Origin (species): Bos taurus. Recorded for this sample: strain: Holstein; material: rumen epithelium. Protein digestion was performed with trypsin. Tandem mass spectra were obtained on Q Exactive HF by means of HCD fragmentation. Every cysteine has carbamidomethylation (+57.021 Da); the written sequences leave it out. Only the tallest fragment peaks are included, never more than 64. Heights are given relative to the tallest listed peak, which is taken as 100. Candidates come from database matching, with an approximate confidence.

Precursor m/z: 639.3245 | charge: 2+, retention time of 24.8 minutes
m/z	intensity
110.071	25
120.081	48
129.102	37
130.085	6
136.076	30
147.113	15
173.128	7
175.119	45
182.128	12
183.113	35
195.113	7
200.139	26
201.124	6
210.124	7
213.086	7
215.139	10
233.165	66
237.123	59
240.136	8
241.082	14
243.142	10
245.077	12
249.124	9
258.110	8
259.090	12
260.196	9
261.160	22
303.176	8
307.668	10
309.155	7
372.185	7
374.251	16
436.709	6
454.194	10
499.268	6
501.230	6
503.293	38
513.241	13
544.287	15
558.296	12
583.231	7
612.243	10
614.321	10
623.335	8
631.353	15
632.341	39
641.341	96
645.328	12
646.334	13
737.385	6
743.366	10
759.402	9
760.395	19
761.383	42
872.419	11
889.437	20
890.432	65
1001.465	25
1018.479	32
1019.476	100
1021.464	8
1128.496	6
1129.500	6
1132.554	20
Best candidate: QMKEEQEKAR at M+1 [0.90] / FIEELQQENK [0.10]
More than one peptide fits the precursor and some of the fragments.
Molecular formula: C51H89N17O19S | Monoisotopic mass: 1275.6241 Da | Matched intensity: 21% | Precursor neutral mass: 1276.634 Da (M+1 peak) | Residues whose order the peaks leave open: Q1-K3, K8-A9
Peak labels (top candidate): 175.119 is y1; 374.251 is y3; 503.293 is y4; 631.353 is y5; 760.395 is y6; 889.437 is y7; 614.321 is y5-NH3; 307.668 is y5-NH3²⁺; 743.366 is y6-NH3; 372.185 is y6-NH3²⁺; 872.419 is y7-NH3; 436.709 is y7-NH3²⁺; 890.432 is y7 M+1